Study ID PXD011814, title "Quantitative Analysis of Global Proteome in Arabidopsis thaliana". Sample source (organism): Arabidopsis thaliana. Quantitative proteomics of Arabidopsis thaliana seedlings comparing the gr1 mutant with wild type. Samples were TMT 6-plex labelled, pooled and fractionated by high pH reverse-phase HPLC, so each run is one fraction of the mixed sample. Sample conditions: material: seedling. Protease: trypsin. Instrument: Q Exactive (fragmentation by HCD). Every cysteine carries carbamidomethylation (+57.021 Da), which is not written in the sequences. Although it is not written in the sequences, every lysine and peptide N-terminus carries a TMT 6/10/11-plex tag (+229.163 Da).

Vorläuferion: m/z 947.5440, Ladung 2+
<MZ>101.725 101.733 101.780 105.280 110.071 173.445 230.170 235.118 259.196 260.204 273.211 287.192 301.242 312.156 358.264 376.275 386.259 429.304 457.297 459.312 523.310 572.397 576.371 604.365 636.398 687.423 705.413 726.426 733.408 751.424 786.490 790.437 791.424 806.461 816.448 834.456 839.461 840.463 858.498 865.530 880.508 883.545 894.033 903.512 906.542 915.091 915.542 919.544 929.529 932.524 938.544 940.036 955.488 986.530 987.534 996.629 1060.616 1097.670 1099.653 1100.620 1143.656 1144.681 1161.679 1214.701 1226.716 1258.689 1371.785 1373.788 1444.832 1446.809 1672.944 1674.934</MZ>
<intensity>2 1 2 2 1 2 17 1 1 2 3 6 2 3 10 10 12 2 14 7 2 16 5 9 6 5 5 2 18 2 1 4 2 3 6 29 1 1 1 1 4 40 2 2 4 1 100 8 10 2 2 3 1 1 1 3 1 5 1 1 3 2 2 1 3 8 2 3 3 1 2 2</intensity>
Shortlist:
- GVAFETIPVDLM(+15.99)K (0.99)
Elemental formula: C81[13C]8H146N16[15N]2O24S
Monoisotopic mass: 1893.0687 Da
Precursor error: +2.5 ppm
Share of listed intensity explained: 84%
Backbone bonds with an ion: 10 of 12
Protein match: Glutathione S-transferase F9 (GSTF9, O80852)
Location: 24-36
Organism: Arabidopsis thaliana
Measured neutral mass: 1893.073 Da
Fragment ions: y1 (376.28); y2 (523.31); y3 (636.40); y4 (751.42); y7 (1060.62); y8 (1161.68); b1 (287.19); b2 (386.26); b3 (457.30); b4 (604.37); b5 (733.41); b6 (834.46); b9 (1143.66); b10 (1258.69); b11 (1371.79); y2-CH4SO (459.31); y3-CH4SO (572.40); y4-CH4SO (687.42); y5-CH4SO (786.49); y6-CH4SO (883.55); y7-CH4SO (996.63); y8-CH4SO (1097.67); y9-CH4SO (1226.72); y10-CH4SO (1373.79); y11-CH4SO (1444.83); b6-H2O (816.45); b7-H2O (929.53); a1 (259.20); a2 (358.26); a3 (429.30); a4 (576.37); a5 (705.41); a6 (806.46); prec-CH4SO++ (915.54); prec-H2O++ (938.54); internal PVD (312.16); cleaved tag (230.17)